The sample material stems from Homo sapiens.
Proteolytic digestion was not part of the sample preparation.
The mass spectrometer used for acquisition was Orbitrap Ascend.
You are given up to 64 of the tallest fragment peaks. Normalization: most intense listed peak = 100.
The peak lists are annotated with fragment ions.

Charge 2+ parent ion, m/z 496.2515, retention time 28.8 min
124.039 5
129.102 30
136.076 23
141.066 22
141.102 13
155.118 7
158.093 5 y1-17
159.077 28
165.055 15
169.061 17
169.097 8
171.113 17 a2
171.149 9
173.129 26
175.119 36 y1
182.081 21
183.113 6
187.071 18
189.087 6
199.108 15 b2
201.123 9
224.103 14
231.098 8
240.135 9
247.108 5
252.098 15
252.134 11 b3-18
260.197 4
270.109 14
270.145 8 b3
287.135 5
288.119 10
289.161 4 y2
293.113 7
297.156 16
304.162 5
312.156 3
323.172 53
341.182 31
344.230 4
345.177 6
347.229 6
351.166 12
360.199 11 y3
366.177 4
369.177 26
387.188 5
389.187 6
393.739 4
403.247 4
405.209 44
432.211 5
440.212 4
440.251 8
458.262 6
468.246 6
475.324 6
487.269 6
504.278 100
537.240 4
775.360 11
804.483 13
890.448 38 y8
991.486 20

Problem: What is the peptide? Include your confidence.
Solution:
1. TPAQSFANR | almost certain
Looks chimeric with: EGTVVVTER [z=2] - b2 187.071, b3 288.119, y2 304.162, b4 387.188, y3 405.209, y4 504.278